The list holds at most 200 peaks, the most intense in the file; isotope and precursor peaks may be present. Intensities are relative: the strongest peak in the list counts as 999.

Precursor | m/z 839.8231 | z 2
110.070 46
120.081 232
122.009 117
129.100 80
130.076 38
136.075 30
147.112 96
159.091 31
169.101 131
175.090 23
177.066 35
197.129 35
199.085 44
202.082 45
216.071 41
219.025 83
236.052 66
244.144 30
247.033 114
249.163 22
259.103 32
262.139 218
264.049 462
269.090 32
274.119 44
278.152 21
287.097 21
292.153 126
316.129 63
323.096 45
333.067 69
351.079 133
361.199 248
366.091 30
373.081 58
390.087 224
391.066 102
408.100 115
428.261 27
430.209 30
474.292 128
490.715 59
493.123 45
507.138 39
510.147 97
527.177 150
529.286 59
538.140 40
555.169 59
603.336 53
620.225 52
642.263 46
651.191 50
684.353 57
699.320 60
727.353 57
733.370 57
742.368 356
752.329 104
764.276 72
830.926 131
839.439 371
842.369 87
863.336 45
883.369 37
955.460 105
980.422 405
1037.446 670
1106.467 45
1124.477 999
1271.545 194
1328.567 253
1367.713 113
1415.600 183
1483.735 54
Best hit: C[Methylthio]NSGFSGPMC[Methylthio]EIVDK
Assignment confidence: 99%
Modified residues: methylthio (MMTS) blocking on C1 and methylthio (MMTS) blocking on C10; Elemental formula: C67H107N17O23S5; Backbone bonds with an ion: 12 of 14; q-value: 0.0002; Protein match: EGF-like domain-containing protein (HPBE_LOCUS13055, A0A3P7Z4N2); Organism: Heligmosomoides polygyrus; Observed mass: 1677.632 Da; Termini: one end was not made by the enzyme
Peak identities: {"147.11": "y_1", "262.14": "y_2", "474.29": "y_4", "603.34": "y_5", "752.33": "y_6", "883.37": "y_7", "980.42": "y_8", "490.72": "y_8²⁺", "1037.45": "y_9", "1124.48": "y_10", "1271.55": "y_11", "1328.57": "y_12", "1415.60": "y_13", "264.05": "b_2", "351.08": "b_3", "408.10": "b_4", "555.17": "b_5", "1106.47": "y_10-H2O", "333.07": "b_3-H2O", "390.09": "b_4-H2O", "538.14": "b_5-NH3", "122.01": "a_1", "236.05": "a_2", "527.18": "a_5", "202.08": "int(NS)", "259.10": "int(NSG)", "507.14": "int(PMC[Methylthio]E)", "620.23": "int(PMC[Methylthio]EI)", "120.08": "immonium F"}

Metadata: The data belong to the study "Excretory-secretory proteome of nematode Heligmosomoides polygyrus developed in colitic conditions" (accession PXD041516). Taxonomy: Heligmosomoides polygyrus bakeri. Digestion enzyme: trypsin. Instrument used: LTQ Orbitrap Elite.